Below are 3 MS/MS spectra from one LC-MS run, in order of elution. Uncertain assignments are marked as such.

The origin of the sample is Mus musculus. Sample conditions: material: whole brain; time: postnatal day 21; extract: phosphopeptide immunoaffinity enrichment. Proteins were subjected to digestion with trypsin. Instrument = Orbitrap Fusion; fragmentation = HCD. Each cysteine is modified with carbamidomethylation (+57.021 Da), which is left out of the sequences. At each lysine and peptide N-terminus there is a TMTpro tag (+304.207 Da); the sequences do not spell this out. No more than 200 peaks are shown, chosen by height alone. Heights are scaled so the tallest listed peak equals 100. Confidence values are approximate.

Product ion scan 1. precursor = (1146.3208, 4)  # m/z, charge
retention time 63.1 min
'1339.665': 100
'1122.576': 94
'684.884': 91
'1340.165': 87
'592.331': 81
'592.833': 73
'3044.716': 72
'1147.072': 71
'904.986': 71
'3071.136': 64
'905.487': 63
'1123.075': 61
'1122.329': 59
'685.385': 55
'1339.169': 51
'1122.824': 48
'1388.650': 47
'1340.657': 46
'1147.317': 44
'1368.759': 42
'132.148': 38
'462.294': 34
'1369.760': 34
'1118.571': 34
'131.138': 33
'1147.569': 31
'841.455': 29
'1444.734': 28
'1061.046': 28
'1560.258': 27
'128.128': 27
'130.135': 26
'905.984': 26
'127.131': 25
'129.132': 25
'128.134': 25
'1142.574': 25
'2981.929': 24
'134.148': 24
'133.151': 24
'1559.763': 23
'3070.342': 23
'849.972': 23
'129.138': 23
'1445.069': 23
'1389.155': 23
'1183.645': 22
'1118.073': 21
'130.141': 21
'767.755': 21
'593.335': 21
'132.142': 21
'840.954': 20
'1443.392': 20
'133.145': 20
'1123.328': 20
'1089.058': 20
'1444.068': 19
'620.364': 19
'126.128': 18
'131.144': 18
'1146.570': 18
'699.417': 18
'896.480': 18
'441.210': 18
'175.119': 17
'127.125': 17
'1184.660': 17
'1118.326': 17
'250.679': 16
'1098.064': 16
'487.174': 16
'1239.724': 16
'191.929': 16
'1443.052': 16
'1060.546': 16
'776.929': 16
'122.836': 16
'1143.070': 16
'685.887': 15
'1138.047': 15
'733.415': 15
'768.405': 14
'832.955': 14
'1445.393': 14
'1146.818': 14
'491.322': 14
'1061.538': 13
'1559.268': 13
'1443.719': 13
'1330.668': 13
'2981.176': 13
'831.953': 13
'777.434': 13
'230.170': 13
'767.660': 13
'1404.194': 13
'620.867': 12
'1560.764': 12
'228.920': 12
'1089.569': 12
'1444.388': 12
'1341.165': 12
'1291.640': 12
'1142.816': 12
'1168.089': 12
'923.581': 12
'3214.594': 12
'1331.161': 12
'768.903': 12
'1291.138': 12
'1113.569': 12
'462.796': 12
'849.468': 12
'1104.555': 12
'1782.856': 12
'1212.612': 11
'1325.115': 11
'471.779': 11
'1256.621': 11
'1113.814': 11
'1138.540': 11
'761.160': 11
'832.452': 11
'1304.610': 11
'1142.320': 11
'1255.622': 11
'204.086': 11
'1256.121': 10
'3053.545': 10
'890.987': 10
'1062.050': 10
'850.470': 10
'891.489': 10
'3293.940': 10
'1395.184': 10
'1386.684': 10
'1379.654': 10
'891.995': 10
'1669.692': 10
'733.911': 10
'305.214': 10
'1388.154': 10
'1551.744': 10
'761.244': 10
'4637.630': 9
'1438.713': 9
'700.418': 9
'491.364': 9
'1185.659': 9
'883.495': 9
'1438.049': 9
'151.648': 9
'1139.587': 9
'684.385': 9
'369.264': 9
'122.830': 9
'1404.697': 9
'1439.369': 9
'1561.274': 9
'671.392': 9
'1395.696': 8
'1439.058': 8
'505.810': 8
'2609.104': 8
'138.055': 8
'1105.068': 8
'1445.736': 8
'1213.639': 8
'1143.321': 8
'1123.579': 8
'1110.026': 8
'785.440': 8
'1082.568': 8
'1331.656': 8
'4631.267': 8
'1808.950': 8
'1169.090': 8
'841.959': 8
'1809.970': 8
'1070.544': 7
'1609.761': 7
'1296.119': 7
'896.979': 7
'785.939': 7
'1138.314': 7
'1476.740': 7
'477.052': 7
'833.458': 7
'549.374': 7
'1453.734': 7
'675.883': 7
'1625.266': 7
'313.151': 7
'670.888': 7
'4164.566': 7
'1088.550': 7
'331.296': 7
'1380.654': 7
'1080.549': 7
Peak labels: 126.128: reporter; 127.125: reporter; 127.131: reporter; 128.128: reporter; 128.134: reporter; 129.132: reporter; 129.138: reporter; 130.135: reporter; 130.141: reporter; 131.138: reporter; 131.144: reporter; 132.142: reporter; 132.148: reporter; 133.145: reporter; 133.151: reporter; 134.148: reporter; 175.119: y1; 305.214: whole tag; 369.264: b1^2; 471.779: y9^2; 592.331: y12^2; 592.833: y12^2+i; 593.335: y12^2+2i; 675.883: b7-NH3^2; 699.417: y7; 700.418: y7+i; 768.405: y16-H3PO4^2; 768.903: y16-H3PO4^2+i; 831.953: b10-NH3^2; 832.452: b10-NH3^2+i; 832.955: b10-NH3^2+2i; 833.458: b10-NH3^2+3i; 1060.546: y22-H3PO4^2; 1061.046: y22-H3PO4^2+i; 1061.538: y22-H3PO4^2+2i; 1168.089: y25-H3PO4^2; 1183.645: y12; 1339.169: y29-H3PO4^2; 1339.665: y29-H3PO4^2+i; 1340.165: y29-H3PO4^2+2i; 1340.657: y29-H3PO4^2+3i; 1379.654: y29-NH3^2; 1388.154: y29^2; 1559.268: y33-H3PO4^2; 1559.763: y33-H3PO4^2+i; 1560.258: y33-H3PO4^2+2i; 1560.764: y33-H3PO4^2+3i; 3214.594: b27-H2O
Peptide call: KANSTQEPSQQPASSGASPLSASEGPES(ph)PGSSRPSVAGLR (0.80); alternatively KANSTEQPSQQPASSGASPLSASEGPES(ph)PGSSRPSVAGLR (0.05)
Two adjacent residues could be the other way round.
Observed mass: 4581.254 Da

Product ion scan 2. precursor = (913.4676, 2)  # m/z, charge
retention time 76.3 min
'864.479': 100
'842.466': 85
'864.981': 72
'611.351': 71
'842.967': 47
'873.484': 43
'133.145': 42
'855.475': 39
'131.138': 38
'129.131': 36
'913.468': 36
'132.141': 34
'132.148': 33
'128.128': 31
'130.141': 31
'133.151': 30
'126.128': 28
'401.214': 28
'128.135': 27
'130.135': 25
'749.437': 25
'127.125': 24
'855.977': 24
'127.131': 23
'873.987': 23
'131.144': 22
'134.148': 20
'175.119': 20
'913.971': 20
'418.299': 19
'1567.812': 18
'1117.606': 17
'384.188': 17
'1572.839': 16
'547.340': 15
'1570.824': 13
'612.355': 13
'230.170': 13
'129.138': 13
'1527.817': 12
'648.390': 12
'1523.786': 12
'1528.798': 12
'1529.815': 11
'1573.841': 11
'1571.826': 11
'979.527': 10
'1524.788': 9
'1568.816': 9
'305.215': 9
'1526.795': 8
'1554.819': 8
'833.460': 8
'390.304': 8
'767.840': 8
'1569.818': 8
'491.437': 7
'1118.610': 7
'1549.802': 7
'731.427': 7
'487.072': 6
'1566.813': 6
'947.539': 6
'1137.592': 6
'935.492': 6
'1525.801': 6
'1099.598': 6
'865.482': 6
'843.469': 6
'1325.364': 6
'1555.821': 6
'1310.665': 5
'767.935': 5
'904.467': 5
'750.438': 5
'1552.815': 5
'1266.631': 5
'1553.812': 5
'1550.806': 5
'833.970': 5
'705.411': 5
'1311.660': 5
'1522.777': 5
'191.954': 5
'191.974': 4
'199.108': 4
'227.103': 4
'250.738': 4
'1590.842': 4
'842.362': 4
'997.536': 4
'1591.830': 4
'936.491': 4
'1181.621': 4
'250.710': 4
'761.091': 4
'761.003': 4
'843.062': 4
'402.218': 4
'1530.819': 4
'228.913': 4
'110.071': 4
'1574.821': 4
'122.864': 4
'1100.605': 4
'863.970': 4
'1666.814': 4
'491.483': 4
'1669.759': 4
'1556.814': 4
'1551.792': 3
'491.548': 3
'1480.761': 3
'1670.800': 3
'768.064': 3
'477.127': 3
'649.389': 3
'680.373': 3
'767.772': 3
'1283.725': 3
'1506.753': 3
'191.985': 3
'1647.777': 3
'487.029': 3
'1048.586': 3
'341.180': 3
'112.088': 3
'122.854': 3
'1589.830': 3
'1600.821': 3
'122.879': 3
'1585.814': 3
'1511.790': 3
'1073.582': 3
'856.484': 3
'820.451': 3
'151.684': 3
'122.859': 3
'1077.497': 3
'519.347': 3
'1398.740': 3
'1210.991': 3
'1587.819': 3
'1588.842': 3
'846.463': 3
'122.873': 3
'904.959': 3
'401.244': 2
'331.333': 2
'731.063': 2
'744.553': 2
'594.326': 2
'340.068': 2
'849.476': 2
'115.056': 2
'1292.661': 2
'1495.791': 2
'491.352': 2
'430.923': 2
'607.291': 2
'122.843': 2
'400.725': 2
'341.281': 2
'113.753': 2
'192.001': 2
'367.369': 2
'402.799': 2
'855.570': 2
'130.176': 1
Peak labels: 112.088: immonium R-NH3; 126.128: reporter; 127.125: reporter; 127.131: reporter; 128.128: reporter; 128.135: reporter; 129.131: reporter; 129.138: reporter; 130.135: reporter; 130.141: reporter; 131.138: reporter; 131.144: reporter; 132.141: reporter; 132.148: reporter; 133.145: reporter; 133.151: reporter; 134.148: reporter; 175.119: y1; 199.108: internal-TP; 227.103: internal-PE; 305.215: whole tag; 384.188: y3-NH3; 390.304: a1; 401.214: y3; 402.218: y3+i; 418.299: b1; 519.347: a2; 547.340: b2; 594.326: y5-NH3; 611.351: y5; 612.355: y5+i; 648.390: b3; 649.389: b3+i; 680.373: y6-H3PO4; 731.427: b4-H2O; 749.437: b4; 750.438: b4+i; 864.479: parent-H3PO4^2; 864.981: parent-H3PO4^2+i; 865.482: parent-H3PO4^2+2i; 904.467: parent-H2O^2; 913.468: parent^2; 913.971: parent^2+i; 947.539: b6; 979.527: y9-H3PO4; 1048.586: b7; 1077.497: y9; 1117.606: b8-H3PO4; 1118.610: b8-H3PO4+i; 1181.621: y11-H3PO4; 1310.665: y12-H3PO4; 1311.660: y12-H3PO4+i; 1522.777: b11
Peptide call: LETTPTTS(ph)PLPER (0.99)
Mass error: +0.6 ppm; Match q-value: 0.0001; Observed mass: 1824.921 Da

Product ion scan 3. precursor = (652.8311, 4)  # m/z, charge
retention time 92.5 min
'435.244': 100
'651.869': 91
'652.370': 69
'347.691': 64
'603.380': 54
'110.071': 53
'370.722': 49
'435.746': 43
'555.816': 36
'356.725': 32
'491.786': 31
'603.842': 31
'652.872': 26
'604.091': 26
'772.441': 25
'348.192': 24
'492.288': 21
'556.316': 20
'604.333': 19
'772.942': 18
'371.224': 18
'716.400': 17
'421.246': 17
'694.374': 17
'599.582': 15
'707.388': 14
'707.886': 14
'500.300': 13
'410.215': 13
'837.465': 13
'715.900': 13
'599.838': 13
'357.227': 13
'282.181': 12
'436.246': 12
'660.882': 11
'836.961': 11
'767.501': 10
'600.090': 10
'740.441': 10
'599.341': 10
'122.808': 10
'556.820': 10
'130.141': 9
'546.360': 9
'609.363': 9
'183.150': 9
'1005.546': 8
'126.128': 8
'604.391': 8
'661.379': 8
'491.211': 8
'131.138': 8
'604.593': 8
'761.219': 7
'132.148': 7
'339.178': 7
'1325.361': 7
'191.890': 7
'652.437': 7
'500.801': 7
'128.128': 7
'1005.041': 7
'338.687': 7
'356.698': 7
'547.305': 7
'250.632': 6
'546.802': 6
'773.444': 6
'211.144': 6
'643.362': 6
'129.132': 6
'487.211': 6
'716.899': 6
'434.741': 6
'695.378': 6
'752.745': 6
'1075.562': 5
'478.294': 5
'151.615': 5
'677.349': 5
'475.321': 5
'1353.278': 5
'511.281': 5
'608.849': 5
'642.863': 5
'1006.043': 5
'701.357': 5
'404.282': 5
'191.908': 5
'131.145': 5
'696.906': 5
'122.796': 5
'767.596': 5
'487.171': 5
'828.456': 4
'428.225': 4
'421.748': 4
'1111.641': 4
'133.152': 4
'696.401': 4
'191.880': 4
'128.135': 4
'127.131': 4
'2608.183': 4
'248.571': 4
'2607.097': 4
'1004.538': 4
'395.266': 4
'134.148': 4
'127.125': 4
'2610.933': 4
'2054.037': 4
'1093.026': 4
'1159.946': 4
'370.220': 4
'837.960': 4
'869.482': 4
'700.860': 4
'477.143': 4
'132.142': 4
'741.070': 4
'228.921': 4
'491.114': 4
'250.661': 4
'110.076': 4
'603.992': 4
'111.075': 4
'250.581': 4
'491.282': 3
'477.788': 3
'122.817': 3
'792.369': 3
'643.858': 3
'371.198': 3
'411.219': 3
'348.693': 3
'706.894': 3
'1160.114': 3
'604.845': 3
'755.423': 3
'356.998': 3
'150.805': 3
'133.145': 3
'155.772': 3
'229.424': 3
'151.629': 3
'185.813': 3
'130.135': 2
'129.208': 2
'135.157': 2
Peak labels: 110.071: immonium H; 111.075: immonium H+i; 126.128: reporter; 127.125: reporter; 127.131: reporter; 128.128: reporter; 128.135: reporter; 129.132: reporter; 130.135: reporter; 130.141: reporter; 131.138: reporter; 131.145: reporter; 132.142: reporter; 132.148: reporter; 133.145: reporter; 133.152: reporter; 134.148: reporter; 135.157: reporter; 282.181: internal-PLA; 370.722: b5^2; 371.224: b5^2+i; 395.266: internal-PLAI; 404.282: b1; 435.244: b6^2; 435.746: b6^2+i; 436.246: b6^2+2i; 475.321: b2; 491.786: b7^2; 492.288: b7^2+i; 546.360: b3; 546.802: b8-H2O^2; 547.305: b8-NH3^2; 555.816: b8^2; 556.316: b8^2+i; 556.820: b8^2+2i; 603.380: b4; 604.333: b9^2; 609.363: internal-PLAIVD; 660.882: b10^2; 661.379: b10^2+i; 696.401: b11^2; 696.906: b11^2+i; 700.860: y12-H3PO4^2; 701.357: y12-H3PO4^2+i; 740.441: b5; 869.482: b6
Peptide call: VAAGHELQPLAIVDQRPS(ph)S(ph)R (0.99)
Mass error: +2.2 ppm; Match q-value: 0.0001; Observed mass: 2607.295 Da